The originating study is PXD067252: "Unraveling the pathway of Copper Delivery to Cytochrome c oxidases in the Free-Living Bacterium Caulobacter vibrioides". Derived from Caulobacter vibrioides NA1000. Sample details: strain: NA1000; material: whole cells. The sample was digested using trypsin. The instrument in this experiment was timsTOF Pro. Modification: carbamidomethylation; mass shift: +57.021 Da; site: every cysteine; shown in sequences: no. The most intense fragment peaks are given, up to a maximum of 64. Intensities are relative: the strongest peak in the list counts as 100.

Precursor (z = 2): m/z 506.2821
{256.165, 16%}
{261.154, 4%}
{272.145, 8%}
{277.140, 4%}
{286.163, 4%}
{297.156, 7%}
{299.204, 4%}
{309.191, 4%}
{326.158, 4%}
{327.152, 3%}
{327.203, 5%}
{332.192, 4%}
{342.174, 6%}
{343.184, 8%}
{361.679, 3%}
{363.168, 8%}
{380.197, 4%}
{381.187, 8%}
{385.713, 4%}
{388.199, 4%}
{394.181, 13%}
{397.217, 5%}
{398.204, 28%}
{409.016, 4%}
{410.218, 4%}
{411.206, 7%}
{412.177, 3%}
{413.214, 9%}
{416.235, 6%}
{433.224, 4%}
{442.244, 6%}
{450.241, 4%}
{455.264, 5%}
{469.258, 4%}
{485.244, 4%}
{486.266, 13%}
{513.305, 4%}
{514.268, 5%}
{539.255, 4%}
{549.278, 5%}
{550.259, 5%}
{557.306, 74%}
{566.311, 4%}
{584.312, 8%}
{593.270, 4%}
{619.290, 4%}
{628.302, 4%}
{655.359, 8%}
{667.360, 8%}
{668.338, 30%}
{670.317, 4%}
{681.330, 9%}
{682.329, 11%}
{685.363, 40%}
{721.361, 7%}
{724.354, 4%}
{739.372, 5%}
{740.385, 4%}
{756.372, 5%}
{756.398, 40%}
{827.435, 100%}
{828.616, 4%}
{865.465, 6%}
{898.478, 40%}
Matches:
* ALAAVMNPPK - 80%
Peak annotations: b3 at 256.165, a4 at 299.204, b4-H2O at 309.191, b4 at 327.203, y6²⁺ at 343.184, y4 at 455.264, b6 at 557.306, y6-NH3 at 668.338, y6 at 685.363, y7-NH3 at 739.372, y7 at 756.398, y8 at 827.435, b9 at 865.465